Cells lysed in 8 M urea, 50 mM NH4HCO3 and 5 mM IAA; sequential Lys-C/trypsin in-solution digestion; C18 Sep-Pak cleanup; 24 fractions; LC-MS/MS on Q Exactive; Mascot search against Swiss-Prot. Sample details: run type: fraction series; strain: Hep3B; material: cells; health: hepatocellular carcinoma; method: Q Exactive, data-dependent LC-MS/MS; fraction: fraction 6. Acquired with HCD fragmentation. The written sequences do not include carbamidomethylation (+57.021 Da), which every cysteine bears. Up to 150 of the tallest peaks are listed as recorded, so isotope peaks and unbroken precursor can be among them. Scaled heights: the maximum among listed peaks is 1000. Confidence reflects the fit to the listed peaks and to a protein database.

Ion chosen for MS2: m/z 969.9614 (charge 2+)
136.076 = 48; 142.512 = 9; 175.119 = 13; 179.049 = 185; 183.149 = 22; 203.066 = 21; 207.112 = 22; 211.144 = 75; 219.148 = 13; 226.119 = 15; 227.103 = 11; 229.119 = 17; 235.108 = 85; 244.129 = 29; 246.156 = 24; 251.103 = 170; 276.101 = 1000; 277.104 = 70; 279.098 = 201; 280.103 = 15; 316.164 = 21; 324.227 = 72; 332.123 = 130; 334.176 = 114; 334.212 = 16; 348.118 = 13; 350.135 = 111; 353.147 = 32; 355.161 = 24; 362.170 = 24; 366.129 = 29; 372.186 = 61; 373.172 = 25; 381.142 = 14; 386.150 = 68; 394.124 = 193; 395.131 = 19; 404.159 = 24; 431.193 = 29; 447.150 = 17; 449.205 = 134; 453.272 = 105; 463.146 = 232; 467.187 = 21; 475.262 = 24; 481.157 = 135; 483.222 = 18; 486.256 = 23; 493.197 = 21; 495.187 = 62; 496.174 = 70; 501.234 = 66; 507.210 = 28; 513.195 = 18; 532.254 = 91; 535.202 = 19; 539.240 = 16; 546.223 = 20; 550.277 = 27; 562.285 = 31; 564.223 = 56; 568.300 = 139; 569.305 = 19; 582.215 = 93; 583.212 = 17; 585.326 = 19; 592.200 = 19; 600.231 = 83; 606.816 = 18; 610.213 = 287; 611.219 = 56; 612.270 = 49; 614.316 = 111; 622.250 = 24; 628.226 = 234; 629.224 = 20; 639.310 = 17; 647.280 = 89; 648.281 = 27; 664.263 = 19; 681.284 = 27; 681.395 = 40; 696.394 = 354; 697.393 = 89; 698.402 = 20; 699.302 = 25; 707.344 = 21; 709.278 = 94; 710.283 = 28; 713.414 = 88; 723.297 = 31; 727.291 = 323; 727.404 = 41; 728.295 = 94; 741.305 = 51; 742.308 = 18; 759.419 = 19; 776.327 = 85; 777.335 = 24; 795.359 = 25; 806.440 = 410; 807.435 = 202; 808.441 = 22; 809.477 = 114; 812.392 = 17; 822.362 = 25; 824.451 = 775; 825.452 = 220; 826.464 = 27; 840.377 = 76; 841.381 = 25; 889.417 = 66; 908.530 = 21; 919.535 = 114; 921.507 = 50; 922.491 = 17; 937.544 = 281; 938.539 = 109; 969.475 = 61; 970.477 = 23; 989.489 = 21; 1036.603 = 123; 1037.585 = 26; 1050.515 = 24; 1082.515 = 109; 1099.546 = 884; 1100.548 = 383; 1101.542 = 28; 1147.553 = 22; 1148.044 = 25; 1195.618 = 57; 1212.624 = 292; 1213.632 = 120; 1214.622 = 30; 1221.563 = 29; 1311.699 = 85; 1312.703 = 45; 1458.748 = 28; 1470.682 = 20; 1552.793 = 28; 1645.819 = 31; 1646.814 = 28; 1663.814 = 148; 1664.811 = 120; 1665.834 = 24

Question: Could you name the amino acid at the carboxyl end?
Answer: Cysteine [C].

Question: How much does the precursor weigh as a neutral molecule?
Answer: 1937.908 Da; that is (m/z − 1.00728) times 2.

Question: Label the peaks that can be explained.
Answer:
m/z 136.08: imm. Y
m/z 179.05: y1
m/z 183.15: int(LP-CO)
m/z 203.07: int(DS)
m/z 207.11: int(SF-CO)
m/z 211.14: int(LP)
m/z 226.12: int(QP)
m/z 235.11: int(SF)
m/z 244.13: int(DK)
m/z 251.10: a2
m/z 276.10: y2
m/z 277.10: y2 isotope
m/z 279.10: b2
m/z 280.10: b2 isotope
m/z 316.16: int(SFV-H2O)
m/z 324.23: int(LPL)
m/z 332.12: int(DSF-H2O)
m/z 334.18: int(SFV)
m/z 350.14: int(DSF)
m/z 355.16: int(EDK-H2O)
m/z 366.13: a3
m/z 372.19: int(DKQ)
m/z 373.17: int(EDK)
m/z 386.15: y3-H2O
m/z 394.12: b3
m/z 395.13: b3 isotope
m/z 404.16: y3
m/z 449.21: int(DSFV)
m/z 453.27: int(PLLE)
m/z 463.15: b4-H2O
m/z 481.16: b4
m/z 486.26: int(LEDK)
m/z 501.23: int(EDKQ)
m/z 513.20: int(YDSF)
m/z 532.25: y4
m/z 550.28: y9++
m/z 568.30: int(PLLED)
m/z 569.31: int(PLLED) isotope
m/z 600.23: a5
m/z 606.82: y10++
m/z 610.21: b5-H2O
m/z 611.22: b5-H2O isotope
m/z 628.23: b5
m/z 629.22: b5 isotope
m/z 647.28: y5
m/z 648.28: y5 isotope
m/z 696.39: int(PLLEDK)
m/z 697.39: int(PLLEDK) isotope
m/z 698.40: int(PLLEDK) 2nd isotope
m/z 699.30: a6
m/z 709.28: b6-H2O
m/z 710.28: b6-H2O isotope
m/z 727.29: b6
m/z 728.30: b6 isotope
m/z 776.33: y6
m/z 777.34: y6 isotope
m/z 822.36: b7-H2O
m/z 840.38: b7
m/z 841.38: b7 isotope
m/z 889.42: y7
m/z 1050.52: b9
m/z 1082.52: y9-NH3
m/z 1099.55: y9
m/z 1100.55: y9 isotope
m/z 1212.62: y10
m/z 1213.63: y10 isotope
m/z 1311.70: y11
m/z 1312.70: y11 isotope
m/z 1645.82: b14-H2O
m/z 1646.81: b14-H2O isotope
m/z 1663.81: b14
m/z 1664.81: b14 isotope

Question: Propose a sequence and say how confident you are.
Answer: DYDSFVLPLLEDKQPC (high)

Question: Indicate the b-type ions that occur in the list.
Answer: b2, b3, b4, b5, b6, b7, b9 and b14.

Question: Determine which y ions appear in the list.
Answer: y1, y2, y3, y4, y5, y6, y7, y9, y10 and y11.